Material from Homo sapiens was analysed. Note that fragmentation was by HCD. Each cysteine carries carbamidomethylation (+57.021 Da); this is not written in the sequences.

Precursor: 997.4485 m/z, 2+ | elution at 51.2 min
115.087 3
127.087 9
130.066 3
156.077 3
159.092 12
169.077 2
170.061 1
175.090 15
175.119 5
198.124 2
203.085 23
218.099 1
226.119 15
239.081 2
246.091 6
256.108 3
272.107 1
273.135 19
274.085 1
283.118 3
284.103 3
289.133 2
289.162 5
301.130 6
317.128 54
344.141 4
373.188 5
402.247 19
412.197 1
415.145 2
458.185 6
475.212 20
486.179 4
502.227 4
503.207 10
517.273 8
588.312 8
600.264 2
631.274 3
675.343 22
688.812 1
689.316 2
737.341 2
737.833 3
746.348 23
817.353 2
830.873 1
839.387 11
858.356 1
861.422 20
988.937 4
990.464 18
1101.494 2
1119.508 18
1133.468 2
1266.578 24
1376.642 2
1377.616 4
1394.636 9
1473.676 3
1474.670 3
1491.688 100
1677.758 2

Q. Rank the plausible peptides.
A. AMNWPQFEEWSADLNR [99%]

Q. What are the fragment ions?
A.
159.09: imm(W)
175.09: a2
175.12: y1
198.12: int(PQ-CO)
203.09: b2
226.12: int(PQ)
246.09: int(MN)
273.14: int(NW-CO)
289.13: a3
289.16: y2
301.13: int(NW)
317.13: b3
373.19: int(PQF)
402.25: y3
412.20: int(WPQ)
475.21: a4
486.18: b4-NH3
502.23: int(PQFE)
503.21: b4
517.27: y4
588.31: y5
600.26: b5
631.27: int(PQFEE)
675.34: y6
688.81: y11-H2O^2
737.34: y12-H2O^2
737.83: y12-NH3^2
746.35: y12^2
817.35: int(PQFEEW)
830.87: y13-NH3^2
839.39: y13^2
858.36: b7-NH3
861.42: y7
988.94: precursor-NH3^2
990.46: y8
1101.49: y9-H2O
1119.51: y9
1133.47: b9
1266.58: y10
1377.62: y11-NH3
1394.64: y11
1473.68: y12-H2O
1474.67: y12-NH3
1491.69: y12
1677.76: y13

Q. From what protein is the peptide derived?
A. Protein kinase C and casein kinase substrate in neurons protein 2 (PACSIN2, Q9UNF0), residues 295 to 310.

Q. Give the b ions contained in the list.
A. b2, b3, b4, b5 and b9.